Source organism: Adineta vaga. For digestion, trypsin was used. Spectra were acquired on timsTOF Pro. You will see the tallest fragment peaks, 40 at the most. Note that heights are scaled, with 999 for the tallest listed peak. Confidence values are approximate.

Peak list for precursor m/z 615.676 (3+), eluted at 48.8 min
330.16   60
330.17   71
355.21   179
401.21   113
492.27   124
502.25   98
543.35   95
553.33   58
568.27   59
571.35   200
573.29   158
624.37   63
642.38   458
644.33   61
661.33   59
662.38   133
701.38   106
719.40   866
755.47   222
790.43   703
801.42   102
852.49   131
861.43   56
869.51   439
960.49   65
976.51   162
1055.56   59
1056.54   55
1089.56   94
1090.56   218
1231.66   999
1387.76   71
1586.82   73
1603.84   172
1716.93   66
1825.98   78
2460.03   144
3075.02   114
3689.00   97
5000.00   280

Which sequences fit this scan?
KLTDIAINWAGGLHHAK (99%)

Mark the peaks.
719.40 [y7], 790.43 [y8], 642.38 [b6], 869.51 [b8], 755.47 [b7], 1090.56 [y10], 571.35 [b5], 355.21 [y3], 1603.84 [y15], 976.51 [y9], 662.38 [y6], 852.49 [b8-NH3], 492.27 [y4], 401.21 [int(TDIA)], 543.35 [a5], 1586.82 [y15-NH3], 1387.76 [y13], 330.17 [int(LTD)], 1716.93 [y16], 624.37 [b6-H2O], 553.33 [b5-H2O]

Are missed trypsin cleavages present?
1 found, after K1.